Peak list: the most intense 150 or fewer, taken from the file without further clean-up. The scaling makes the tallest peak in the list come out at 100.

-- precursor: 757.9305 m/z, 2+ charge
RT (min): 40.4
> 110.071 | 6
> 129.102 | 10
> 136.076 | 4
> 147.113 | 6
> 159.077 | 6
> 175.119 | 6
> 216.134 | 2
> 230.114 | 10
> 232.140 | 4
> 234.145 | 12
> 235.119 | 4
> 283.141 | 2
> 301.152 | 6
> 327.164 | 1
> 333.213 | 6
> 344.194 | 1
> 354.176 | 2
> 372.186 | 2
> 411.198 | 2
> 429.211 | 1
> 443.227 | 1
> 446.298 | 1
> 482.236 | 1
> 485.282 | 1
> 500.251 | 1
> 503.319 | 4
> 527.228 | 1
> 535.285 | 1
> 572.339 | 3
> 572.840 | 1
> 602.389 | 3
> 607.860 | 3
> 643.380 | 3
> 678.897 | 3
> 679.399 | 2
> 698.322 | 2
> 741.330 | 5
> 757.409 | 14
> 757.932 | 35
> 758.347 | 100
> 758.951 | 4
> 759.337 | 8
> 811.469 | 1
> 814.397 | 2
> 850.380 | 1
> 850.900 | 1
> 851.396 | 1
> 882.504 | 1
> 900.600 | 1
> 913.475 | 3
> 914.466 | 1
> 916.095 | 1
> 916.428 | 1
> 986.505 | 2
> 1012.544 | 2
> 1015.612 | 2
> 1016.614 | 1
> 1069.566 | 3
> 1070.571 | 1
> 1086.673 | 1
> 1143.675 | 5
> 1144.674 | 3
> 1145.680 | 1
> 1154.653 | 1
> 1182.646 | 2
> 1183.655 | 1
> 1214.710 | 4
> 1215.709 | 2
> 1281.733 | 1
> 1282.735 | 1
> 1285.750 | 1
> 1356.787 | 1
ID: SAAAAGADKAVVGIVSK 99%
Molecular formula: C65H115N19O22
Precursor mass error: +0.0 ppm
Intensity explained: 49%
Bonds covered: 14 of 16
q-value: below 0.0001
Species: Mus musculus
Ions assigned:
129.102 → y1-H2O
147.113 → y1
159.077 → b2
216.134 → y2-H2O
230.114 → b3
234.145 → y2
283.141 → b4-H2O
301.152 → b4
333.213 → y3
344.194 → a5
354.176 → b5-H2O
372.186 → b5
411.198 → b6-H2O
429.211 → b6
446.298 → y4
482.236 → b7-H2O
500.251 → b7
503.319 → y5
535.285 → b13^2+
572.339 → y12^2+
572.840 → y12^2+ isotope
602.389 → y6
607.860 → y13^2+
643.380 → y14^2+
678.897 → y15^2+
679.399 → y15^2+ isotope
757.932 → precursor^2+
814.397 → b10
900.600 → y9
913.475 → b11
1012.544 → b12
1015.612 → y10
1016.614 → y10 isotope
1069.566 → b13
1070.571 → b13 isotope
1143.675 → y12
1144.674 → y12 isotope
1145.680 → y12 2nd isotope
1154.653 → a14
1182.646 → b14
1183.655 → b14 isotope
1214.710 → y13
1215.709 → y13 isotope
1281.733 → b15
1282.735 → b15 isotope
1285.750 → y14
1356.787 → y15

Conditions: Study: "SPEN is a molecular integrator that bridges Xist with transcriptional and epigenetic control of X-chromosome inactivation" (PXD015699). Source species: Mus musculus. Sample details: material: nuclear extract; extract: GFP-trap immunoprecipitate. Digestion: trypsin. Mass spectrometer: Q Exactive HF-X. Fragmentation method: HCD.